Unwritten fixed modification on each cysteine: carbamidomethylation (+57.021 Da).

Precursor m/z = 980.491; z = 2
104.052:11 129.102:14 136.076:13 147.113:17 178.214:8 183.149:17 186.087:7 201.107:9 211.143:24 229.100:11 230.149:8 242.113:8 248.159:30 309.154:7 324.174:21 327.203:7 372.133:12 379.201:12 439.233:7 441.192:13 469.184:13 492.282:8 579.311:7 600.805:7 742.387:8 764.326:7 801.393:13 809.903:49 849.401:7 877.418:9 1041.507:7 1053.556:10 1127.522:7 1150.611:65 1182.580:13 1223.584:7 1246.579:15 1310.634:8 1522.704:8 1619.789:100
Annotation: y1 +K (147.113); y2 +T (248.159); y3 +M (379.201); y4 +L (492.282); y5 +S (579.311); y6 +Y (742.387); y9 +PTL (1053.556); y10 +P (1150.611); y11 +C (1310.634); y14^2+ +PPN (809.903); b2 +LP (211.143); b4 +MP (439.233); y1-H2O (129.102); y2-H2O (230.149); y14-NH3^2+ (801.393); b3-H2O (324.174); a2 (183.149); int. PM-CO (201.107); int. PM (229.100); int. PPN (309.154); int. PNC (372.133); int. PPNC (469.184); imm. M (104.052); imm. Y (136.076)
Sequence: LPMPPNCPPTLYSLMTK
Est. probability: 99%
Mods: only the fixed ones | Chemical formula: C88H142N20O24S3 | Theoretical neutral mass: 1958.9668 Da | Explained intensity: 63% | Bonds covered: 12 of 16 | Order taken from the database: L1-P2, P5-N6, P9-L11

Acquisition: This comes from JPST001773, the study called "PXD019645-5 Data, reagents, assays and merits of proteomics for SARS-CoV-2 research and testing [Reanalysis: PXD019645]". The proteins were cleaved with trypsin. Instrument for these spectra: Orbitrap Fusion Lumos.